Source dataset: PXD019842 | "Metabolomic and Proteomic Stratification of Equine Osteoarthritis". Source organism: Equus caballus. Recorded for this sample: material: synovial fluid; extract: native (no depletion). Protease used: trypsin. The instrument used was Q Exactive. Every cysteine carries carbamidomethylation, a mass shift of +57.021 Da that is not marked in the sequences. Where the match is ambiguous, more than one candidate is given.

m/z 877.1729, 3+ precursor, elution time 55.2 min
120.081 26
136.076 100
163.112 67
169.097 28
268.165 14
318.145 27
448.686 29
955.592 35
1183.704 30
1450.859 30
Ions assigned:
120.081 immonium F
136.076 immonium Y
169.097 int. PA
268.165 int. PAV
318.145 b3-18
955.592 y8
1183.704 y10
1450.859 y13
Ranking:
- ATYFGNIVLLSPAVIDSPLKLELR (60%)